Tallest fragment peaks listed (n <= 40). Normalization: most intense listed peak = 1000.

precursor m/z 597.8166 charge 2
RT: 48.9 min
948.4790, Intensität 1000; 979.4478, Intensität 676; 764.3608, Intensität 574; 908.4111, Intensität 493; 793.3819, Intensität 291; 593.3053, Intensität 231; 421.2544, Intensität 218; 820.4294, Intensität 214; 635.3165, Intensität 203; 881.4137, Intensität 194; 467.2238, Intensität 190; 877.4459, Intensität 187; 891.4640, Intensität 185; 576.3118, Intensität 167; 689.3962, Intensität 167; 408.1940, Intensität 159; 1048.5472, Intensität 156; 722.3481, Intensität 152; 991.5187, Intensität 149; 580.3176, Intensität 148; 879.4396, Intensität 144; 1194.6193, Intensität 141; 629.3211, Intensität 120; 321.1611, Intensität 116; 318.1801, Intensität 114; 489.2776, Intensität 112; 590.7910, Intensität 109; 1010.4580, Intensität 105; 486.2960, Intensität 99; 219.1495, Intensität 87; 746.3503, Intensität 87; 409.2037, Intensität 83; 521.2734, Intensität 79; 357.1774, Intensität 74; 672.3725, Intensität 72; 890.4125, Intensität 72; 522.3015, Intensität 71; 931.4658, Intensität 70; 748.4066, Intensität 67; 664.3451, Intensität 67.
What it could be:
#1 FVALENISC[Propionamide]K	0.99
Mods: propionamide on C9 | Bonds covered: 7 of 9 | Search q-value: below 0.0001 | Measured neutral mass: 1193.619 Da | Order taken from the database: F1-V2, C9-K10
What each peak is:
a2+: 219.1495
b3+: 318.1801
y2+: 321.1611
internal LEN: 357.1774
y3+: 408.1940
y4+: 521.2734
y5+: 635.3165
y6-H2O+: 746.3503
y6+: 764.3608
y7+: 877.4459
y8-NH3+: 931.4658
y8+: 948.4790
prec+: 1194.6193

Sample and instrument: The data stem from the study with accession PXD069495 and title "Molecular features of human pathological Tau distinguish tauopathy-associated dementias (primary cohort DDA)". organism=Homo sapiens. The sample: material: cerebral cortex; clinical group: chronic traumatic encephalopathy; extract: sarkosyl-insoluble fraction. Digestion of the proteins employed trypsin. The peptides were measured on timsTOF Pro.